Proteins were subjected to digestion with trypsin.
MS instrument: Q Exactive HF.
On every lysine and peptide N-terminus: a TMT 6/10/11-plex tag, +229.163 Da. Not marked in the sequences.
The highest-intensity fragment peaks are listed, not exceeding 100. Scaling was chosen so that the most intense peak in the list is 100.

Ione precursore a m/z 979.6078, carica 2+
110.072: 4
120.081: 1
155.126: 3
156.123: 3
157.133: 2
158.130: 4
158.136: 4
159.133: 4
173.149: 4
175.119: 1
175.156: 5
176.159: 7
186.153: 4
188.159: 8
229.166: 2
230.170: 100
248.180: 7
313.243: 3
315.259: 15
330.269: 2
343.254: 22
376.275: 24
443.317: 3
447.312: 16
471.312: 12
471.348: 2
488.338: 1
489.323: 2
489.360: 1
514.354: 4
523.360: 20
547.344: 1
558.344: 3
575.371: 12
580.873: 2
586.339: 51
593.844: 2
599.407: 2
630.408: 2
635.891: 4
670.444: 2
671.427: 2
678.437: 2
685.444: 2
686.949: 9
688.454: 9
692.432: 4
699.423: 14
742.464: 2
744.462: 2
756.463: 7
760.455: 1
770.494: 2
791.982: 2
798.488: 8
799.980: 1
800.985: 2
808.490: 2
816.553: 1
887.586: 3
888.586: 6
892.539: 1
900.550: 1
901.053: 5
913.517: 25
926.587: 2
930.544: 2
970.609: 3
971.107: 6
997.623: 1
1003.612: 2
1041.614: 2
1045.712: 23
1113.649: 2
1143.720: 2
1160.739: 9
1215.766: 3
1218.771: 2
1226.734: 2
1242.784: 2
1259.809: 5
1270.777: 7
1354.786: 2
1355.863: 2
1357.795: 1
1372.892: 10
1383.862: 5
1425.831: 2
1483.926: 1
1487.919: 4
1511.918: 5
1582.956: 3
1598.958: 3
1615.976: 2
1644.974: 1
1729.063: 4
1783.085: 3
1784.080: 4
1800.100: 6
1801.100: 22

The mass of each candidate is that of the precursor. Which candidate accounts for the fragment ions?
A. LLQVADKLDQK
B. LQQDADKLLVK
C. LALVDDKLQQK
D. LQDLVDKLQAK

The answer is D. In terms of matched b and y ions, the counts are 7 for A, 9 for B, 6 for C and 30 for D.

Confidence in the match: high, 99%
Peaks accounted for: intact tag (230.170) | a1 (315.259) | b1 (343.254) | y1 (376.275) | a2 (443.317) | y2 (447.312) | b2 (471.312) | internal KL (471.348) | y5^2 (523.360) | a3 (558.344) | y3 (575.371) | y6^2 (580.873) | b3 (586.339) | internal KLQ (599.407) | y7^2 (630.408) | b7^2 (635.891) | y4-18 (670.444) | y4-17 (671.427) | y8-17^2 (678.437) | internal LVDK (685.444) | y8^2 (686.949) | y4 (688.454) | b8^2 (692.432) | b4 (699.423) | y9^2 (744.462) | b9^2 (756.463) | a5 (770.494) | b10^2 (791.982) | b5 (798.488) | y10-17^2 (799.980) | y10^2 (808.490) | b6 (913.517) | precursor-18^2 (970.609) | precursor-17^2 (971.107) | y5 (1045.712) | y6-17 (1143.720) | y6 (1160.739) | y7-17 (1242.784) | y7 (1259.809) | b7 (1270.777) | y8-17 (1355.863) | y8 (1372.892) | b8 (1383.862) | a9 (1483.926) | y9 (1487.919) | b9 (1511.918) | b10 (1582.956) | y10-17 (1598.958) | y10 (1615.976)